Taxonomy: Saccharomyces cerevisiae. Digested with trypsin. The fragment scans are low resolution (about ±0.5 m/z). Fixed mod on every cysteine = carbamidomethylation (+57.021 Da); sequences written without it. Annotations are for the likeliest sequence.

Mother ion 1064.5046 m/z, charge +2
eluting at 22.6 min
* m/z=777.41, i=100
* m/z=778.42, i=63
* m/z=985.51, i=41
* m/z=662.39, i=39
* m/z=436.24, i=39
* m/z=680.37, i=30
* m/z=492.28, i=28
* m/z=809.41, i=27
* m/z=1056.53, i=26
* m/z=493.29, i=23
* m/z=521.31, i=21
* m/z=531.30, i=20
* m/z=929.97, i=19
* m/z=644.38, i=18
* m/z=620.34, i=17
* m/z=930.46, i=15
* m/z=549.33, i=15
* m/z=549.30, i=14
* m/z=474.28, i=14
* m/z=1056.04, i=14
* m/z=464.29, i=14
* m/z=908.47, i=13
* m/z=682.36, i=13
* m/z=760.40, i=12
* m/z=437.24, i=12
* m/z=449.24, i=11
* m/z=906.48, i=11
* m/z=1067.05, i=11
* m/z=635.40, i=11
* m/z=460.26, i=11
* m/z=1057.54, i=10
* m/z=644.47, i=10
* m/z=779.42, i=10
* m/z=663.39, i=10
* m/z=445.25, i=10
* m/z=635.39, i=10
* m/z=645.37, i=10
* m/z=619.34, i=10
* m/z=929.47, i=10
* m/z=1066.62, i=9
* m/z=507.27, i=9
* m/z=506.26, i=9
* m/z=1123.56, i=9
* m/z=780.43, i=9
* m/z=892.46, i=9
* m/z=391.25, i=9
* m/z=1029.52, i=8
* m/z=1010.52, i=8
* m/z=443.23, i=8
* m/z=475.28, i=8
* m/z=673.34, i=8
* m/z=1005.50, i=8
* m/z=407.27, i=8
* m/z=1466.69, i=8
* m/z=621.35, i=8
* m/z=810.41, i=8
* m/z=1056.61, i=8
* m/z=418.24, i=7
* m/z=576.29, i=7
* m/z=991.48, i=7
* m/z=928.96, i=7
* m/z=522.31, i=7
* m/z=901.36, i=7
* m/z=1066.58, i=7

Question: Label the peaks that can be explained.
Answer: 418.24 [y4-H2O+] | 436.24 [y4+] | 437.24 [y4+ M+1] | 464.29 [a5+] | 474.28 [b5-H2O+] | 492.28 [b5+] | 521.31 [a6+] | 531.30 [b6-H2O+ or y5-H2O+] | 549.30 [y5+ or b6+] | 644.38 [b7-H2O+] | 662.39 [b7+] | 663.39 [b7+ M+1] | 680.37 [y6+] | 777.41 [b8+] | 778.42 [b8+ M+1] | 809.41 [y7+] | 810.41 [y7+ M+1] | 908.47 [y8+] | 928.96 [y17++] | 985.51 [y18++] | 991.48 [y9-H2O+] | 1005.50 [b10+] | 1123.56 [y10+] | 1466.69 [y13+]

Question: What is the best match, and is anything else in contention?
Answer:
1. ASLGYGLDPMNTVEMIDSSK [0.90]

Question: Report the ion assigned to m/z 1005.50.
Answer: m/z 1005.50: b10+, the first 10 residues (ASLGYGLDPM), charge 1+.

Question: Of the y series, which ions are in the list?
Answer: y4, y6, y7, y8, y10, y13, y17 and y18.

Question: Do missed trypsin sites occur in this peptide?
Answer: No.

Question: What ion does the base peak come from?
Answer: The peak at m/z 777.41 is assigned to b8+, which represents the first 8 residues (ASLGYGLD), charge 1+.